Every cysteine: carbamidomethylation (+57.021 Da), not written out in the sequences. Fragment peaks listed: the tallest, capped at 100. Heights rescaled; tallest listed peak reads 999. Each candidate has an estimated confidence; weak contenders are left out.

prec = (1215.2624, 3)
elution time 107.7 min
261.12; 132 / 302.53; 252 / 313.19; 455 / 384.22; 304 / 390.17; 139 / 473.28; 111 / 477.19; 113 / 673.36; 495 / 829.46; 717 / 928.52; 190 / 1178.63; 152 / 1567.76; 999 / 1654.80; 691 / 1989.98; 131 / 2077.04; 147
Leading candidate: VAAAVAAQAAQFTHTCFMISPYESYVGVAEALNR
P(correct): 60%
Neutral mass: 3642.765 Da
Fragment ions:
y14	1567.76
y8	829.46
y15	1654.80
y6	673.36
b4	313.19
y9	928.52
y11	1178.63
b20	2077.04
int(PYE)	390.17
int(PY)	261.12
b19	1989.98
int(SPYE)	477.19
y4	473.28

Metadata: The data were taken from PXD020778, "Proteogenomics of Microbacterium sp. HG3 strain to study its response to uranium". Species of origin: Microbacterium sp. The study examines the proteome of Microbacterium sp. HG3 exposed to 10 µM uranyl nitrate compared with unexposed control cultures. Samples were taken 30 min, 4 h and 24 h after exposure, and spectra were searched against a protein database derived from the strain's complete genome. Sample conditions: strain: HG3. enzyme=trypsin. The instrument used was Q Exactive HF.